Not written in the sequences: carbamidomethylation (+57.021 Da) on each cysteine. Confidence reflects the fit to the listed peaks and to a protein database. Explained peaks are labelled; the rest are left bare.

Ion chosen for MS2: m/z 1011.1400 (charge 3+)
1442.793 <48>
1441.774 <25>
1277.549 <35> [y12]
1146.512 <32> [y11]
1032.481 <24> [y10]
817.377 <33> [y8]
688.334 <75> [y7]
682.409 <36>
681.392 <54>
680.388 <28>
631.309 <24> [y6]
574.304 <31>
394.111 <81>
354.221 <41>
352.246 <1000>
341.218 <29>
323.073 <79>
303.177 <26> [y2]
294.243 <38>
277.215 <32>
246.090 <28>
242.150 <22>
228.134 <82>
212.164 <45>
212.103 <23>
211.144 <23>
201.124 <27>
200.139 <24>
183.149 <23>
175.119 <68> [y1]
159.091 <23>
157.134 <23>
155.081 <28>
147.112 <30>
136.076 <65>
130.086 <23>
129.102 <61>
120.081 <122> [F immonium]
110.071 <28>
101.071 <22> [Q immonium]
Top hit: EEATTFSNAMLFALNIMNSQEGGPSSQR via the M+1 peak
Conf.: 0.90
Modifications: none; Chemical formula: C127H200N36O46S2; Calculated monoisotopic mass: 3029.3859 Da; From protein: Ena/VASP-like protein (EVL, Q9UI08); Position in protein: 96-123; Species: Homo sapiens; Order taken from the database: E1-I16, S19-Q20, G23-S26

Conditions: The sample was prepared from Homo sapiens. Sample conditions: material: peripheral blood mononuclear cells; treatment: inflammatory stimulation plus dexamethasone; extract: nuclear proteins; method: Q Exactive LC-MS/MS. Proteolysis: trypsin. Fragmentation: HCD.